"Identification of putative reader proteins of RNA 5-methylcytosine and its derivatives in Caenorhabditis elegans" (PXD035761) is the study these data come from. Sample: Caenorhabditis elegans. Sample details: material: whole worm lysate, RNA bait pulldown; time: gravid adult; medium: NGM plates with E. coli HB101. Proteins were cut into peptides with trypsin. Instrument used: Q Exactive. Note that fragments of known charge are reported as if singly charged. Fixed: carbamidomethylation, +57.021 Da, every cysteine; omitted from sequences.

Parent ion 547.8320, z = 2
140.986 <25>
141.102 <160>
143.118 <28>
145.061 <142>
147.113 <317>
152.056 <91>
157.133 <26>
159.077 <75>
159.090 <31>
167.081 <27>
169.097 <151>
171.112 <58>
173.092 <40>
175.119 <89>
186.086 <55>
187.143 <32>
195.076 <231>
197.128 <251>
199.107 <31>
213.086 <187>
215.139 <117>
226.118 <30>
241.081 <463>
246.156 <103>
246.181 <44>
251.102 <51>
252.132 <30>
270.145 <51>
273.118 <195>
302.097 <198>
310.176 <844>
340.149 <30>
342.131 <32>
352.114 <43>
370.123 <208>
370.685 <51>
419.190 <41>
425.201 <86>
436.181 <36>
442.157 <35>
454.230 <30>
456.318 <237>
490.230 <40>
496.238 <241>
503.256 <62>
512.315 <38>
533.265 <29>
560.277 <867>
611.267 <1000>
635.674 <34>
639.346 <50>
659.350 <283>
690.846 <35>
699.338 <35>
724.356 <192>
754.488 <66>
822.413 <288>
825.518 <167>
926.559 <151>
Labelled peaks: y1 +K (147.113) | y2 +V (246.181) | y4 +PL (456.318) | y7 +ANI (754.488) | y8 +A (825.518) | y9 +T (926.559) | y10²⁺ +P (512.315) | b2 +AP (169.097) | b3 +T (270.145) | b7 (639.346) | b3-H2O (252.132) | a2 (141.102)
Best match: APTAANIPLVK
Posterior probability: 99%
Precursor error: -0.1 ppm
Share of listed intensity explained: 17%
Bond coverage: 7 of 10
Protein: Cohesin subunit scc-3 (scc-3, Q19555)
Residues: 473-483
Organism: Caenorhabditis elegans
Precursor neutral mass: 1093.649 Da
Order not fixed by the main ion series: A5-I7, P8-L9